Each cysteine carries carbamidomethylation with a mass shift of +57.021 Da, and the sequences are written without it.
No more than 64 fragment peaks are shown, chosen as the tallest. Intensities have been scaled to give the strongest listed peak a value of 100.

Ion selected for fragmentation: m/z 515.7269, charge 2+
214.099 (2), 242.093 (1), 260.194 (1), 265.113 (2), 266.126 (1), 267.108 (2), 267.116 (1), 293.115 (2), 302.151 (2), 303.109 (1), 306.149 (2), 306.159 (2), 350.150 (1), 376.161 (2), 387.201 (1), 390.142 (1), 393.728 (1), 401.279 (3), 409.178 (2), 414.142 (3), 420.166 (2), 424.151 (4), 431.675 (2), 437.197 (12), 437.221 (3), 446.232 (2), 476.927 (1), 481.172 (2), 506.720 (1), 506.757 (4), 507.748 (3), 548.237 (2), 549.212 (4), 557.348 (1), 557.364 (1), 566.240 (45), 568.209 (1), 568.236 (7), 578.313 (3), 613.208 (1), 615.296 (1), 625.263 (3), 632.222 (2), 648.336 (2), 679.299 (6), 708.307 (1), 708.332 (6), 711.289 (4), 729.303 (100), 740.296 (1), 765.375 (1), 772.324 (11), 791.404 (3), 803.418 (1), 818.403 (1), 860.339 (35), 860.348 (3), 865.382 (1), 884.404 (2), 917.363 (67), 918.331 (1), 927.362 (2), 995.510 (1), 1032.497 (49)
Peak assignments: 729.303 is y5; 917.363 is y7; 566.240 is y4; 437.197 is y3; 711.289 is y5-H2O; 549.212 is y4-NH3; 424.151 is internal MYE; 860.348 is y6; 306.159 is y2; 481.172 is internal GMYE; 302.151 is b3; 506.720 is prec-H2O(2+)
Candidate: LGMYEMMR, probability 0.99
Elemental formula: C43H71N11O12S3; Theoretical neutral mass: 1029.4446 Da; Error: -5.2 ppm; Intensity explained: 56%; Cleavages seen: 6 of 7; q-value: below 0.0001; Source protein: Amidohydrolase (Amuc_1688, B2UM62); Species: Akkermansia muciniphila; Order not fixed by the main ion series: M7-R8

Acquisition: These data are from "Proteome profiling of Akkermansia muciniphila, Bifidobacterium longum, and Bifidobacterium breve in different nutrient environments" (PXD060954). Source organism: Akkermansia muciniphila ATCC BAA-835. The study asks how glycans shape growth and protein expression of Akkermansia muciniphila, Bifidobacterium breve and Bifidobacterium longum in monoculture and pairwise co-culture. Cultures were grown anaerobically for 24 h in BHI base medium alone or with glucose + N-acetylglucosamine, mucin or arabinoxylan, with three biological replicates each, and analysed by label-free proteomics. Sample conditions: strain: ATCC BAA-835; treatment: monoculture; medium: BHI base medium; material: cell pellet; time: 24 h. For digestion, trypsin was used. Source instrument: timsTOF Pro.